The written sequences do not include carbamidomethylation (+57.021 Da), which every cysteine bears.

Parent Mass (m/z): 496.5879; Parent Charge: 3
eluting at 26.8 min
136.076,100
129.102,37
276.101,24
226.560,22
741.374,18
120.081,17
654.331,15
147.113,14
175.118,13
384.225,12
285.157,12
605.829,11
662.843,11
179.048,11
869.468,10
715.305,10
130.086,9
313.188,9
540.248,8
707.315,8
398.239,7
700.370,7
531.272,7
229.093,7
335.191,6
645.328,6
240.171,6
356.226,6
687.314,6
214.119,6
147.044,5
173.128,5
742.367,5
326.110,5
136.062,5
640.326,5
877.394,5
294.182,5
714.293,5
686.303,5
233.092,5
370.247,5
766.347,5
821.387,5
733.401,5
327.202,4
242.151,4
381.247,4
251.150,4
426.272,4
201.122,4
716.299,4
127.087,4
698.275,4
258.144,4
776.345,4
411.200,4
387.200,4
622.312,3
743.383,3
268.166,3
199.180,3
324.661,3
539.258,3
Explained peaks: 120.081 -> imm. F; 129.102 -> y1-H2O; 130.086 -> y1-NH3; 136.076 -> imm. Y; 147.113 -> y1; 229.093 -> internal NGG; 285.157 -> internal GNI; 335.191 -> y3; 356.226 -> internal NIK; 622.312 -> y6-H2O; 640.326 -> y6; 654.331 -> y13-NH3 2+; 662.843 -> y13 2+; 741.374 -> y7; 869.468 -> y8
Sequence: YNGGNIKTTGFSTK [almost certain, 99%]
Modified residues: none
Theoretical neutral mass: 1486.7416 Da
Intensity explained: 47%
Backbone bonds with an ion: 6 of 13
Measured neutral mass: 1486.742 Da
Specificity: one end was not made by the enzyme
Order taken from the database: N2-I6, T9-F11, S12-T13

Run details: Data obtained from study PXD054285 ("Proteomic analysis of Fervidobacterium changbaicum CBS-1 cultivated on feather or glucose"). Source species: Fervidobacterium changbaicum. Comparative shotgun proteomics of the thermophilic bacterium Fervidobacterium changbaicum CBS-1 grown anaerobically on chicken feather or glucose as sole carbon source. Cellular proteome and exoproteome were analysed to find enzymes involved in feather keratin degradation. Recorded for this sample: strain: CBS-1; genome: CP026721. The peptides come from proteins digested with trypsin. Acquired on Orbitrap Exploris 480.